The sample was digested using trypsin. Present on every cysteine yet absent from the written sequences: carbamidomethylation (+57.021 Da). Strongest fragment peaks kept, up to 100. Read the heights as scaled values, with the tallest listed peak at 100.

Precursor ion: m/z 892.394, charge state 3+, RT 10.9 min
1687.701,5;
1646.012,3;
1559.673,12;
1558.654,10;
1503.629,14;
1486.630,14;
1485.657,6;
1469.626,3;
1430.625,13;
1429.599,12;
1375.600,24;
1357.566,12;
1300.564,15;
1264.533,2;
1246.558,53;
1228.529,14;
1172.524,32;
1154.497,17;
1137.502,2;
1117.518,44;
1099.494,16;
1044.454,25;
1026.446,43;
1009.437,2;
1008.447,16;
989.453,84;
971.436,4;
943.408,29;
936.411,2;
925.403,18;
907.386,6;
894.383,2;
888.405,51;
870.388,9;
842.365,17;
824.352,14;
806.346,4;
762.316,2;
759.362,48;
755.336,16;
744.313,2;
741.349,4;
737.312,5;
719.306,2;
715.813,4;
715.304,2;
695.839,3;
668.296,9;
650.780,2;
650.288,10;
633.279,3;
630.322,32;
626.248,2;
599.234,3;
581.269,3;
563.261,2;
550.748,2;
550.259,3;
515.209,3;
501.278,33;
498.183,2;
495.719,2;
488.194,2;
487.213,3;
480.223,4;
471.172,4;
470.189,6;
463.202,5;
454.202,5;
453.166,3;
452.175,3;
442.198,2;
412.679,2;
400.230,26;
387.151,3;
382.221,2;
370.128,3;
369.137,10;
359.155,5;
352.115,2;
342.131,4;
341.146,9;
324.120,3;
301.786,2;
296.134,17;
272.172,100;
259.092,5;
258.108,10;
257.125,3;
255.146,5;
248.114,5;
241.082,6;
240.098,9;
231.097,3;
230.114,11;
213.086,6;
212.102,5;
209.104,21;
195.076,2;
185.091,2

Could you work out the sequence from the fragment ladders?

Precursor m/z = 892.394, charge = 3+, neutral mass = 2674.160 Da.

y ions read from the C-terminal end; the starting point is water plus a proton (19.018):
y2 272.172: +253.154 = a gap (could be P + R, in either order)
y3 400.230: +128.058 = Q
y4 501.278: +101.048 = T
y5 630.322: +129.044 = E
y6 759.362: +129.040 = E
y7 888.405: +129.043 = E
y8 989.453: +101.048 = T
y9 1117.518: +128.065 = Q
y10 1246.558: +129.040 = E
y11 1375.600: +129.042 = E
Spacing between the final y ion and MH+: 1299.57 = unidentified residues

b ladder (N-terminus first), start = proton (1.007):
b2 209.104: +208.097 = a gap (could be A + H, in either order)
b3 296.134: +87.030 = S
b5 480.223: +184.089 = a gap (could be P + S, in either order)
b6 581.269: +101.046 = T
b7 668.296: +87.027 = S
b8 755.336: +87.040 = S
b9 842.365: +87.029 = S
b10 943.408: +101.043 = T
b11 1044.454: +101.046 = T
b12 1172.524: +128.070 = Q
b13 1300.564: +128.040 = Q
b14 1429.599: +129.035 = E
b15 1558.654: +129.055 = E

Result: <gap 208.097>S<gap 184.089>TSSSTTQQEEQTEEETQ<gap 253.154>, incomplete where a mass is shown.

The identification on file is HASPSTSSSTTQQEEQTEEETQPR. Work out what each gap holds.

208.097 Da is HA, whose residues add up to 208.096.
184.089 Da is PS, whose residues add up to 184.085.
253.154 Da is PR, whose residues add up to 253.154.
Peptide mass: 2674.159 Da (calculated).

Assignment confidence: 0.99
Fragment assignments:
y2	272.172
y3	400.230
y4	501.278
y5	630.322
y6	759.362
y7	888.405
y8	989.453
y9	1117.518
y10	1246.558
y11	1375.600
y12	1503.629
b2	209.104
b3	296.134
b5	480.223
b6	581.269
b7	668.296
b8	755.336
b9	842.365
b10	943.408
b11	1044.454
b12	1172.524
b13	1300.564
b13 2+	650.780
b14	1429.599
b14 2+	715.304
b15	1558.654
b17 2+	894.383
y2-NH3	255.146
y3-H2O	382.221
y6-H2O	741.349
y7-H2O	870.388
y8-H2O	971.436
y9-H2O	1099.494
y9-H2O 2+	550.259
y9-NH3 2+	550.748
y10-H2O	1228.529
y11-H2O	1357.566
y12-H2O	1485.657
y12-NH3	1486.630
b6-H2O	563.261
b7-H2O	650.288
b8-H2O	737.312
b9-H2O	824.352
b9-H2O 2+	412.679
b10-H2O	925.403
b10-H2O 2+	463.202
b11-H2O	1026.446
b12-H2O	1154.497
SP internal	185.091
TQ-H2O internal	212.102
TE-H2O internal	213.086
TQ internal	230.114
TE internal	231.097
QE-H2O internal	240.098
EE-H2O internal	241.082
QQ internal	257.125
QE internal	258.108
EE internal	259.092
EQT-H2O internal	341.146
EQT internal	359.155
QEE-H2O internal	369.137
QEE internal	387.151
TQQE internal	487.213
QQEE internal	515.209